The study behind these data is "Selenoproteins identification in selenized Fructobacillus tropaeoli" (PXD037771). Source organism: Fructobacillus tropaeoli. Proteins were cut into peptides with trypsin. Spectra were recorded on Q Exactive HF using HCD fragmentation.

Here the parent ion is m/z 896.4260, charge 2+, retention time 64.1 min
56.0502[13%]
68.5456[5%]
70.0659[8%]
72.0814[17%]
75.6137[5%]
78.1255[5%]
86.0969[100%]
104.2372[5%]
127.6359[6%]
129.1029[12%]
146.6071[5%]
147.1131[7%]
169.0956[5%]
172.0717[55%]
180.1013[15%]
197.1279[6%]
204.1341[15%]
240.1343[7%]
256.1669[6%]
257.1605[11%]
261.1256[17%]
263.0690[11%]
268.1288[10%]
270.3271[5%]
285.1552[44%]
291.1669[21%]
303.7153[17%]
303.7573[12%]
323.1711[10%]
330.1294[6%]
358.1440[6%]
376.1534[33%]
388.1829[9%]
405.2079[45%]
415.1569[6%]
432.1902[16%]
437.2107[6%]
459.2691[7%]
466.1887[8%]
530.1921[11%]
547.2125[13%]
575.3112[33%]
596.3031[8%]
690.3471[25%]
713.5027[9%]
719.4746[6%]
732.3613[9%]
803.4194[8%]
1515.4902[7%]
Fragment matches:
147.1131 → y1 +K
204.1341 → y2 +G
291.1669 → y3 +S
405.2079 → y4 +N
575.3112 → y6 +GL
690.3471 → y7 +D
803.4194 → y8 +I
172.0717 → b2 +GN
285.1552 → b3 +L
432.1902 → b4 +M[Oxidation]
547.2125 → b5 +D
129.1029 → y1-H2O
388.1829 → y4-NH3
268.1288 → b3-NH3
415.1569 → b4-NH3
530.1921 → b5-NH3
596.3031 → b6-CH4SO
257.1605 → a3
261.1256 → internal-LM[Oxidation]
263.0690 → internal-M[Oxidation]D
330.1294 → internal-DDV
376.1534 → internal-LM[Oxidation]D
72.0814 → immonium V
86.0969 → immonium L/I
Call: GNLM[Oxidation]DIDDVIDGLNSGK (0.99)
Precursor mass error: +1.0 ppm
Cleavages seen: 11 of 16
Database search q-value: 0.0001
From protein: D-lactate dehydrogenase (FTRO_0060350, A0A3F3HFV6)
Protein's organism: Fructobacillus tropaeoli
Measured neutral mass: 1790.837 Da
Order not shown by the fragments: G1-N2, I6-V9, G12-L13